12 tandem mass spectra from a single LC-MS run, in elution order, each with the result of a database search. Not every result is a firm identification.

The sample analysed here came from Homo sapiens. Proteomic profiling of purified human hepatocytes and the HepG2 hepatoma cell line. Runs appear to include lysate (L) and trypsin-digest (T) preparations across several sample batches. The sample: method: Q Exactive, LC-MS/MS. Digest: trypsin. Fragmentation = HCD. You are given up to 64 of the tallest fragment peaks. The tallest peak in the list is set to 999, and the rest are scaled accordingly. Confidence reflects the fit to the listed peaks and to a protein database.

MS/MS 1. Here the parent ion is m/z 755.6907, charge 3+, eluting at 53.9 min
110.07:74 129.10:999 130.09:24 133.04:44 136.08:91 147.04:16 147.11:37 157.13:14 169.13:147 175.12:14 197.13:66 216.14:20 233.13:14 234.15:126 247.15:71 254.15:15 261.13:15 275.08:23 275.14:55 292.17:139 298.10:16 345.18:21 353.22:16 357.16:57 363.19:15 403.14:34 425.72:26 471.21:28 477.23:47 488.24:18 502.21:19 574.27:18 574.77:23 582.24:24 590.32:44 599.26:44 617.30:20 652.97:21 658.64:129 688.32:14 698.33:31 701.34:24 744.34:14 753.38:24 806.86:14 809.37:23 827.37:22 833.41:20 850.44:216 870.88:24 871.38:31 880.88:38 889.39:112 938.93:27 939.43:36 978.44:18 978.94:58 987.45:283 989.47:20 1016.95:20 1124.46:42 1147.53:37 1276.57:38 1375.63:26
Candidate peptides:
1. YKPVC[Carbamidomethyl]NQVEC[Carbamidomethyl]HPYLNQ[Deamidated]SK | 95%
Mods: carbamidomethylation on C5, carbamidomethylation on C10 and deamidation on Q16
Calculated mass: 2264.0354 Da
Fragment assignments: {"immonium H": 110.07, "y1-H2O": 129.10, "y1-NH3": 130.09, "immonium C(cam)": 133.04, "immonium Y": 136.08, "y1": 147.11, "internal PV-CO": 169.13, "internal PV": 197.13, "y2-H2O": 216.14, "internal PY-CO": 233.13, "y2": 234.15, "internal PY": 261.13, "internal C[Carbamidomethyl]N": 275.08, "b2-NH3": 275.14, "b2": 292.17, "internal C[Carbamidomethyl]H": 298.10, "y3-H2O": 345.18, "internal PVC[Carbamidomethyl]": 357.16, "y3": 363.19, "internal C[Carbamidomethyl]NQ": 403.14, "y7++": 425.72, "internal PVC[Carbamidomethyl]N": 471.21, "y4": 477.23, "internal VC[Carbamidomethyl]NQ": 502.21, "y9++": 574.27, "y9++ isotope": 574.77, "y5": 590.32, "internal PVC[Carbamidomethyl]NQ": 599.26, "internal PYLNQ[Deamidated]": 617.30, "y16+++": 658.64, "y11++": 688.32, "internal PVC[Carbamidomethyl]NQV": 698.33, "y17+++": 701.34, "y6": 753.38, "y13++": 809.37, "y7-NH3": 833.41, "y7": 850.44, "y14-NH3++": 880.88, "y14++": 889.39, "y15++": 938.93, "y15++ isotope": 939.43, "y16-H2O++": 978.44, "y16-NH3++": 978.94, "y16++": 987.45, "y9": 1147.53, "y10": 1276.57, "y11": 1375.63}

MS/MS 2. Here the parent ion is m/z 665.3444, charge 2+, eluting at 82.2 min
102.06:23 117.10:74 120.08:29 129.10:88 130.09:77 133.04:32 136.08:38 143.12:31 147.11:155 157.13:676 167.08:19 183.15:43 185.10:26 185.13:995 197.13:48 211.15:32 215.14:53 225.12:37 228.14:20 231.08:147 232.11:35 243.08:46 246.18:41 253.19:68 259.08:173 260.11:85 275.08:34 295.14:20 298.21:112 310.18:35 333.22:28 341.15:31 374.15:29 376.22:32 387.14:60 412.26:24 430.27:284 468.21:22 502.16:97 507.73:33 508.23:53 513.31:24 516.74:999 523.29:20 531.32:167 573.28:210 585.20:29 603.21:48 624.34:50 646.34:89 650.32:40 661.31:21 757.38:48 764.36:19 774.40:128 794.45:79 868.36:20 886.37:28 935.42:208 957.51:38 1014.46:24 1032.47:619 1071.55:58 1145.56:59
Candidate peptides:
1. AILPC[Carbamidomethyl]Q[Deamidated]DTPSVK | 99%
Mods: carbamidomethylation on C5 and deamidation on Q6
Calculated mass: 1328.6646 Da
Fragment assignments: {"y1-H2O": 129.10, "y1-NH3": 130.09, "immonium C(cam)": 133.04, "y1": 147.11, "a2": 157.13, "internal LP-CO": 183.15, "b2": 185.13, "internal LP": 211.15, "y2": 246.18, "b3": 298.21, "y3": 333.22, "internal PC[Carbamidomethyl]Q[Deamidated]": 387.14, "y4-H2O": 412.26, "y4": 430.27, "y8++": 468.21, "internal PC[Carbamidomethyl]Q[Deamidated]D": 502.16, "y9-H2O++": 507.73, "y9-NH3++": 508.23, "y5-H2O": 513.31, "y9++": 516.74, "y5": 531.32, "y10++": 573.28, "internal PC[Carbamidomethyl]Q[Deamidated]DT": 603.21, "y6": 646.34, "y7-H2O": 757.38, "y8": 935.42, "y9-H2O": 1014.46, "y9": 1032.47, "y10": 1145.56}

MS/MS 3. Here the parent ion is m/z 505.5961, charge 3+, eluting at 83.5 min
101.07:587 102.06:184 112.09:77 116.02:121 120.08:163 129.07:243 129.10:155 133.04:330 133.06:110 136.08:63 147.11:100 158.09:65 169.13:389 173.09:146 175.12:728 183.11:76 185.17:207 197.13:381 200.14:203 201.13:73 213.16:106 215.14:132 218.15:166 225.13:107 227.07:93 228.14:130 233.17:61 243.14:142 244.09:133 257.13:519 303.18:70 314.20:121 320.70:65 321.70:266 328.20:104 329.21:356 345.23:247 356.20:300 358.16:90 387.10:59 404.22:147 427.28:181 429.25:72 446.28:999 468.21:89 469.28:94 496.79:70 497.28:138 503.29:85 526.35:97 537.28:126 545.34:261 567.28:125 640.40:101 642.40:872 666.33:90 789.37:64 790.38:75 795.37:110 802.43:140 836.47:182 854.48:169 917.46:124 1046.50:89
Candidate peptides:
1. GAQVIEN[Deamidated]C[Carbamidomethyl]PVTGIR | 99%
Mods: deamidation on N7 and carbamidomethylation on C8
Calculated mass: 1513.7559 Da
Fragment assignments: {"a2": 101.07, "immonium E": 102.06, "immonium R-NH3": 112.09, "b2": 129.07, "immonium C(cam)": 133.04, "y1-NH3": 158.09, "internal PV-CO": 169.13, "y1": 175.12, "internal VT-H2O": 183.11, "internal VI-CO": 185.17, "internal PV": 197.13, "internal QV-CO": 200.14, "internal VT": 201.13, "internal VI": 213.16, "internal IE-CO": 215.14, "internal IE-H2O": 225.13, "internal QV": 228.14, "internal IE": 243.14, "b3": 257.13, "y6++": 321.70, "y3-NH3": 328.20, "y3": 345.23, "b4": 356.20, "internal IEN[Deamidated]": 358.16, "y4-NH3": 429.25, "y4": 446.28, "b5": 469.28, "y5": 545.34, "y6": 642.40, "y7": 802.43, "y8": 917.46, "y9": 1046.50}

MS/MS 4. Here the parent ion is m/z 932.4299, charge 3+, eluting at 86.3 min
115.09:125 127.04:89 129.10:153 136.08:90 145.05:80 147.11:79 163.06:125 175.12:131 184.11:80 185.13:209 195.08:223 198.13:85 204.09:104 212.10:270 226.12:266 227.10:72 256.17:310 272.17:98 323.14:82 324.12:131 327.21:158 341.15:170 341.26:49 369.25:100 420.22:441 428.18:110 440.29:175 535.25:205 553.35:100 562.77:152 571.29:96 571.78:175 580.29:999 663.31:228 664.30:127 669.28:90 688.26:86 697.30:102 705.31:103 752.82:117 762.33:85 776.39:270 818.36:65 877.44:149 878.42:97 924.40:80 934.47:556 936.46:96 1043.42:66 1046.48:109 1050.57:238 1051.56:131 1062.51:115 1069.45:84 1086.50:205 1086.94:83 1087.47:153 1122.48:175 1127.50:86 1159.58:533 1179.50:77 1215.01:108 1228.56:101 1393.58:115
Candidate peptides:
1. NPESNYC[Carbamidomethyl]LKNDVSN[Deamidated]PQGTLQDGTSR | 50%
2. NPESNYC[Carbamidomethyl]LKN[Deamidated]DVSNPQGTLQDGTSR | 35%
3. NPESN[Deamidated]YC[Carbamidomethyl]LKNDVSNPQGTLQDGTSR | 10%
The site of the modification is ambiguous.
Fragment assignments, taking the likeliest candidate: {"immonium Y": 136.08, "y1": 175.12, "a2": 184.11, "b2-NH3": 195.08, "internal PQ-CO": 198.13, "b2": 212.10, "internal PQ": 226.12, "internal PE": 227.10, "b3-H2O": 323.14, "b3-NH3": 324.12, "b3": 341.15, "y4": 420.22, "b4": 428.18, "y5": 535.25, "y11-H2O++": 571.29, "y11-NH3++": 571.78, "y11++": 580.29, "y6": 663.31, "b6-NH3": 688.26, "b13-NH3++": 752.82, "y7": 776.39, "y8": 877.44, "y9": 934.47, "y11": 1159.58}

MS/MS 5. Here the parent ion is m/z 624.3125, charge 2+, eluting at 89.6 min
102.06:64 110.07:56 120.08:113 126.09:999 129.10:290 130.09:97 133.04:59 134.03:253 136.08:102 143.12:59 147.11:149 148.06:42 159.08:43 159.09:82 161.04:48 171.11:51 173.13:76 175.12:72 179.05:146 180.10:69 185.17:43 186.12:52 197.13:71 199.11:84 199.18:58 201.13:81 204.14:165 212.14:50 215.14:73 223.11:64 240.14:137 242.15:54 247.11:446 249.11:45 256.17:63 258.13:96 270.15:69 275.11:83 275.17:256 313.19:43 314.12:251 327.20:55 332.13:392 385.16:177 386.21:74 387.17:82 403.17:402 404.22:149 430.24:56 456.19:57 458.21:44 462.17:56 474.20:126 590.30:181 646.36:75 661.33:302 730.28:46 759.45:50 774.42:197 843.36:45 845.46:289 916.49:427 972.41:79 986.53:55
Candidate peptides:
1. [Carbamyl]-C[Carbamidomethyl]KAAIAWEAGK | 85%
2. C[Carbamidomethyl]K[Carbamyl]AAIAWEAGK | 5%
The site of the modification is ambiguous.
Mods: carbamylation on the N-terminus and carbamidomethylation on C1
Calculated mass: 1246.6128 Da
Fragment assignments, taking the likeliest candidate: {"immonium E": 102.06, "y1-H2O": 129.10, "y1-NH3": 130.09, "immonium C(cam)": 133.04, "y1": 147.11, "immonium W": 159.09, "y2-H2O": 186.12, "y2": 204.14, "internal AAI": 256.17, "y3": 275.17, "internal AAIA": 327.20, "y4-H2O": 386.21, "internal AWE": 387.17, "y4": 404.22, "internal AWEA": 458.21, "y5": 590.30, "y6": 661.33, "y7": 774.42, "y8": 845.46, "y9": 916.49}

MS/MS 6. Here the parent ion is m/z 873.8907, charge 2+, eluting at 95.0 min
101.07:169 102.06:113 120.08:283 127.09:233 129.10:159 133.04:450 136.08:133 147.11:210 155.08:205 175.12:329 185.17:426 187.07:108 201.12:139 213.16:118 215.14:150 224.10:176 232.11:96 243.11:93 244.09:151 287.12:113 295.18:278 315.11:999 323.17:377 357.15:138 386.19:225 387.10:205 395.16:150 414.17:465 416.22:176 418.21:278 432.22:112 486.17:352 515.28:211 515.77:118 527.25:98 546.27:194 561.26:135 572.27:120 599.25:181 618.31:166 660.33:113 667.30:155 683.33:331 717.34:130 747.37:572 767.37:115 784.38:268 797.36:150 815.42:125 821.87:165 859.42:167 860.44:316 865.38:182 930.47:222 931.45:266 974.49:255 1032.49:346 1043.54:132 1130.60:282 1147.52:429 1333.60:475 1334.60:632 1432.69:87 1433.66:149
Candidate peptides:
1. GPC[Carbamidomethyl]VWDTFTHQGGER | 99%
Mods: carbamidomethylation on C3
Calculated mass: 1745.7580 Da
Fragment assignments: {"immonium Q": 101.07, "immonium E": 102.06, "immonium F": 120.08, "a2": 127.09, "immonium C(cam)": 133.04, "b2": 155.08, "y1": 175.12, "internal QGG": 243.11, "internal GGE": 244.09, "a3": 287.12, "b3": 315.11, "internal FTH": 386.19, "y4": 418.21, "y5": 546.27, "y11++": 667.30, "y6": 683.33, "y7": 784.38, "precursor-NH3++": 865.38, "y9": 1032.49, "y10": 1147.52, "y11": 1333.60, "y11 isotope": 1334.60}

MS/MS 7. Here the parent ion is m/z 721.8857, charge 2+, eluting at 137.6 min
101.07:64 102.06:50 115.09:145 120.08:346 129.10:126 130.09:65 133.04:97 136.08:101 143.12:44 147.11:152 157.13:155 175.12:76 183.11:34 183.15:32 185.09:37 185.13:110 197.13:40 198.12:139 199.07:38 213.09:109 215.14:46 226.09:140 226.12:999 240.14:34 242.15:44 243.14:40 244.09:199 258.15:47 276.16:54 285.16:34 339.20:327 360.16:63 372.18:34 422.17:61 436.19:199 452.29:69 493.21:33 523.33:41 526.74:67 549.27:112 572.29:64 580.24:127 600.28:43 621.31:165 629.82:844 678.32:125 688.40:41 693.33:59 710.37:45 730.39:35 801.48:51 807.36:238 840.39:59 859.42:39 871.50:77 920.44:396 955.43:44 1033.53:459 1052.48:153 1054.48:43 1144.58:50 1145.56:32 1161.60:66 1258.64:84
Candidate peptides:
1. LAPQILEEIC[Carbamidomethyl]Q[Deamidated]K | 99%
Mods: carbamidomethylation on C10 and deamidation on Q11
Calculated mass: 1441.7487 Da
Fragment assignments: {"immonium Q": 101.07, "immonium E": 102.06, "y1-H2O": 129.10, "y1-NH3": 130.09, "immonium C(cam)": 133.04, "y1": 147.11, "a2": 157.13, "b2": 185.13, "internal PQ-CO": 198.12, "internal LE-CO": 215.14, "internal PQ": 226.12, "internal QI": 242.15, "internal LE": 243.14, "y2-H2O": 258.15, "y2": 276.16, "internal PQI": 339.20, "internal LEE": 372.18, "y3": 436.19, "internal PQIL": 452.29, "b5": 523.33, "y4": 549.27, "y9-H2O++": 572.29, "y10-NH3++": 621.31, "y10++": 629.82, "y5": 678.32, "internal PQILEE": 710.37, "y6": 807.36, "y7": 920.44, "y8": 1033.53, "y9": 1161.60, "y10": 1258.64}

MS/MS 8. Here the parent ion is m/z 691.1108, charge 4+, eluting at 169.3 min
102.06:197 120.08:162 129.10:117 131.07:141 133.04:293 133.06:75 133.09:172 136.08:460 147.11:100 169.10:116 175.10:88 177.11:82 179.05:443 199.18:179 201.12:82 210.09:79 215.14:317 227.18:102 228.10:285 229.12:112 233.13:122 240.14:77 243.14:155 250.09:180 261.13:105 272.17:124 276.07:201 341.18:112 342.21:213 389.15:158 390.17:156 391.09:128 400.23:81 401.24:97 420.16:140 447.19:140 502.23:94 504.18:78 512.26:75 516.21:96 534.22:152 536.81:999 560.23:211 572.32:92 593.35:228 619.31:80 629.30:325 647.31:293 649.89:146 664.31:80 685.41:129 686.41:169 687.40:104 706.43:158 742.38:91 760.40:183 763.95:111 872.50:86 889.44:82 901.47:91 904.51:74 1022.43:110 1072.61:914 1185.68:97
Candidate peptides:
1. PYEGSILEADC[Carbamidomethyl]DILIPAASEKQLTK | 99%
Mods: carbamidomethylation on C11
Calculated mass: 2760.3892 Da
Fragment assignments: {"immonium E": 102.06, "y1-H2O": 129.10, "immonium C(cam)": 133.04, "immonium Y": 136.08, "y1": 147.11, "internal PA": 169.10, "internal IL-CO": 199.18, "internal SI": 201.12, "internal LT": 215.14, "internal IL": 227.18, "internal DI": 229.12, "a2": 233.13, "internal PAA": 240.14, "internal LE": 243.14, "b2": 261.13, "internal DC[Carbamidomethyl]": 276.07, "internal DIL": 342.21, "internal C[Carbamidomethyl]DI": 389.15, "b3": 390.17, "internal DC[Carbamidomethyl]D": 391.09, "b4": 447.19, "internal C[Carbamidomethyl]DIL": 502.23, "internal DC[Carbamidomethyl]DI": 504.18, "b5-H2O": 516.21, "b5": 534.22, "y10++": 536.81, "y11++": 593.35, "a6": 619.31, "b6-H2O": 629.30, "b6": 647.31, "y12++": 649.89, "y13++": 706.43, "b7-H2O": 742.38, "b7": 760.40, "y14++": 763.95, "b8": 889.44, "y16++": 901.47, "y8": 904.51, "y10": 1072.61, "y11": 1185.68}

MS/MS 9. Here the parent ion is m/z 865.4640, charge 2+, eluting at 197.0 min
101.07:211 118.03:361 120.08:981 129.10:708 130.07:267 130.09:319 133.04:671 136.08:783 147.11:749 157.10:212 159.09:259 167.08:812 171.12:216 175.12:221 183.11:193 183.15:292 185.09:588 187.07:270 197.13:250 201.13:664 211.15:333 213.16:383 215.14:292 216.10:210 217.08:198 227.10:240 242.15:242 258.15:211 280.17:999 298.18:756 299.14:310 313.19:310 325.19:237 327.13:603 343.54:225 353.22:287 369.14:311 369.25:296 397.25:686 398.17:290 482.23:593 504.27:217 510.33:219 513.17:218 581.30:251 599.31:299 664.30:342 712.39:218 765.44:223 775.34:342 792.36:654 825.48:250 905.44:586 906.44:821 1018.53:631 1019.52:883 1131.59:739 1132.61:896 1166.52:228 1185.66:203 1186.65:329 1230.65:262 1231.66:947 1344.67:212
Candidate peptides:
1. SDPSIVLLLQC[Carbamidomethyl]DIQ[Deamidated]K | 99%
Mods: carbamidomethylation on C11 and deamidation on Q14
Calculated mass: 1728.8968 Da
Fragment assignments: {"immonium Q": 101.07, "y1-H2O": 129.10, "y1-NH3": 130.09, "immonium C(cam)": 133.04, "y1": 147.11, "y2-H2O": 258.15, "internal PSI-H2O": 280.17, "internal PSI": 298.18, "b4-H2O": 369.14, "internal PSIV": 397.25, "b5-H2O": 482.23, "y4": 504.27, "internal PSIVL": 510.33, "b6-H2O": 581.30, "b6": 599.31, "y5": 664.30, "b7": 712.39, "y6-NH3": 775.34, "y6": 792.36, "b8": 825.48, "y7": 905.44, "y8": 1018.53}

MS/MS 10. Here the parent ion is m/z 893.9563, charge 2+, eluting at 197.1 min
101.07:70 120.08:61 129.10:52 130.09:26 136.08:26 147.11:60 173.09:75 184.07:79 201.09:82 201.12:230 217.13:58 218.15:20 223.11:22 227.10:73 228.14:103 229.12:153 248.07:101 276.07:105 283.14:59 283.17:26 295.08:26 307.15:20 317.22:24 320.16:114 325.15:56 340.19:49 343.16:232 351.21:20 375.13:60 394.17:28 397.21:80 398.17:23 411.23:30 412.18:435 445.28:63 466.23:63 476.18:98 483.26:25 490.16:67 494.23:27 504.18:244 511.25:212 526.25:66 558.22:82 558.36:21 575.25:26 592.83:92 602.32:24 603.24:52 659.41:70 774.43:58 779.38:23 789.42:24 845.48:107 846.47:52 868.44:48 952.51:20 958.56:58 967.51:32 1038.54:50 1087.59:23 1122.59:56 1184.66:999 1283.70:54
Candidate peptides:
1. DLN[Deamidated]C[Carbamidomethyl]VPEIADTLGAVAK | 99%
Mods: deamidation on N3 and carbamidomethylation on C4
Calculated mass: 1785.8819 Da
Fragment assignments: {"y1-H2O": 129.10, "y1-NH3": 130.09, "y1": 147.11, "a2": 201.12, "y2": 218.15, "internal PE": 227.10, "internal GAV": 228.14, "b2": 229.12, "internal N[Deamidated]C[Carbamidomethyl]-CO": 248.07, "internal N[Deamidated]C[Carbamidomethyl]": 276.07, "y3": 317.22, "internal PEI": 340.19, "internal N[Deamidated]C[Carbamidomethyl]V": 375.13, "y5": 445.28, "a4": 476.18, "b4": 504.18, "internal PEIAD": 526.25, "y6": 558.36, "a5": 575.25, "y12++": 592.83, "b5": 603.24, "y7": 659.41, "y8": 774.43, "y9": 845.48, "y10": 958.56, "y11": 1087.59, "y12": 1184.66, "y13": 1283.70}

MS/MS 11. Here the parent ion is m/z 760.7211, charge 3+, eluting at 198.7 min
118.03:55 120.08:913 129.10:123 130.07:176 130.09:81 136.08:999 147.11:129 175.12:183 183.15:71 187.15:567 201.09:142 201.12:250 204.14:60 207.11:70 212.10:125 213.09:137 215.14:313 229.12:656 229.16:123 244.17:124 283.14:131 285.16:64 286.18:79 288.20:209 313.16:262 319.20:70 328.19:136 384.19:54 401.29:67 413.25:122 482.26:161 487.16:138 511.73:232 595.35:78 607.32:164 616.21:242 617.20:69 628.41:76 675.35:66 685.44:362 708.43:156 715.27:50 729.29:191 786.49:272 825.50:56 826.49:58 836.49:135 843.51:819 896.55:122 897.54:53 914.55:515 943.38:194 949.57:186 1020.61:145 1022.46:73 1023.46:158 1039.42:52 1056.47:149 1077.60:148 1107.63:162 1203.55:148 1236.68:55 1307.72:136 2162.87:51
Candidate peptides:
1. VQ[Deamidated]VPNC[Carbamidomethyl]DEIFYAGTGNLLLR | 99%
Mods: deamidation on Q2 and carbamidomethylation on C6
Calculated mass: 2279.1256 Da
Fragment assignments: {"immonium F": 120.08, "immonium Y": 136.08, "y1": 175.12, "a2": 201.12, "internal PN": 212.10, "b2": 229.12, "y2": 288.20, "b3": 328.19, "y3": 401.29, "y8-H2O++": 413.25, "internal PNC[Carbamidomethyl]D": 487.16, "y5": 628.41, "y6": 685.44, "internal PNC[Carbamidomethyl]DEI": 729.29, "y7": 786.49, "y8-H2O": 825.50, "y8-NH3": 826.49, "y8": 843.51, "y9-H2O": 896.55, "y9": 914.55, "b8": 943.38, "b9": 1056.47, "y10": 1077.60, "b10": 1203.55}

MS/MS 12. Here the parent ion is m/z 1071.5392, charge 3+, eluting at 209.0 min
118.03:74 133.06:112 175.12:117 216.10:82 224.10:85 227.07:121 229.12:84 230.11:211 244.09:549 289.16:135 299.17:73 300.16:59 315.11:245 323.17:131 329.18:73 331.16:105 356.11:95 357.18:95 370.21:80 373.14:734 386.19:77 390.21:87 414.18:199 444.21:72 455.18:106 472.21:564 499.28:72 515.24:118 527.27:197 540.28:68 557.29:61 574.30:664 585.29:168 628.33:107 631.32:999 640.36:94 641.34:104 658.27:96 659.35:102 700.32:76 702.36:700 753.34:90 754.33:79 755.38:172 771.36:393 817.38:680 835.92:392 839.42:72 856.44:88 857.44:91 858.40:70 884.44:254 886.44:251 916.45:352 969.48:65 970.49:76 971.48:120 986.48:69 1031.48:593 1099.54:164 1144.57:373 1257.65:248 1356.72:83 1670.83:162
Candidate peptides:
1. N[Deamidated]QEVIDAISGAITQTPGC[Carbamidomethyl]VLLDVDAGPSTNR | 50%
2. NQ[Deamidated]EVIDAISGAITQTPGC[Carbamidomethyl]VLLDVDAGPSTNR | 50%
The site of the modification is ambiguous.
Fragment assignments, taking the likeliest candidate: {"y1": 175.12, "a2": 216.10, "b2-NH3": 227.07, "internal EV": 229.12, "internal TQ": 230.11, "b2": 244.09, "y2": 289.16, "internal IDA": 300.16, "internal PGC[Carbamidomethyl]": 315.11, "internal AISG": 329.18, "internal TQT": 331.16, "b3-NH3": 356.11, "internal QEV": 357.18, "b3": 373.14, "y3": 390.21, "internal PGC[Carbamidomethyl]V": 414.18, "b4-NH3": 455.18, "b4": 472.21, "internal PGC[Carbamidomethyl]VL": 527.27, "y5": 574.30, "b5": 585.29, "y6": 631.32, "internal PGC[Carbamidomethyl]VLL": 640.36, "b6": 700.32, "y7": 702.36, "b7-H2O": 753.34, "b7-NH3": 754.33, "b7": 771.36, "y8": 817.38, "y16++": 835.92, "b8": 884.44, "y17++": 886.44, "y9": 916.45, "b9": 971.48, "y10": 1031.48, "b11": 1099.54, "y11": 1144.57, "y12": 1257.65, "y13": 1356.72, "y16": 1670.83}